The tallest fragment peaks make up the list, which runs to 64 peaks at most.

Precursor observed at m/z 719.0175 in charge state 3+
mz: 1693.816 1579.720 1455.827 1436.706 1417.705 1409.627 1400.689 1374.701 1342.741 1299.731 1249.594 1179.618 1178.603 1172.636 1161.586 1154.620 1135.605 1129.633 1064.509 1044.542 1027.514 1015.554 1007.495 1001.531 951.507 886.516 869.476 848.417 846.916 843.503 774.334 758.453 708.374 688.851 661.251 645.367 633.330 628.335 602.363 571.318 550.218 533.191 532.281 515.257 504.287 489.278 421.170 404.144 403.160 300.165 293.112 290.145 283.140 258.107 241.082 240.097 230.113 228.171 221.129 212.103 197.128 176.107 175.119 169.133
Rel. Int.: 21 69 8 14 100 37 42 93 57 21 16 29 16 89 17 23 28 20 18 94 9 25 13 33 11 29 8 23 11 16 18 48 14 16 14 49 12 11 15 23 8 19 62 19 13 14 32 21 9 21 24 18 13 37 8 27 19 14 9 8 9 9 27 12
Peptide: AGK[Carbamyl]YIGIC[Carbamidomethyl]GQGPSDHPDLAR
Certainty: good, 90%
Other candidates: nothing close
PTMs: carbamylation on K3 and carbamidomethylation on C8
Chemical formula: C91H143N29O30S
Monoisotopic mass: 2154.0276 Da
Precursor error: +1.4 ppm
Matched intensity: 17%
Bonds covered: 11 of 19
Protein: Phosphoenolpyruvate synthase (ppsA, Q02KR1)
Species: Pseudomonas aeruginosa
Precursor neutral mass: 2154.031 Da
Assigned peaks: 175.119 is y1+, 283.140 is b3-NH3+, 300.165 is b3+, 571.318 is y5+, 633.330 is b6+, 708.374 is y6+, 846.916 is y16++, 1007.495 is y9+, 1064.509 is y10+, 1249.594 is y12+, 1409.627 is y13+, 1579.720 is y15+

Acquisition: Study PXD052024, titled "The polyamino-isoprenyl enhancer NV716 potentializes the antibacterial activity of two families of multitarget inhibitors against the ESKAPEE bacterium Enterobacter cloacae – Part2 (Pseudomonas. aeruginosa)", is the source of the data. Sample from Pseudomonas aeruginosa BWHPSA046. Conditions of this sample: strain: PAO1; material: total cell lysate; extract: streptavidin enrichment of desthiobiotin-clicked proteins. The proteins were cleaved with trypsin. The measurements were made on Q Exactive Plus. Peaks come from MaxQuant's processed lists, in which most multiply charged fragments are given as 1+.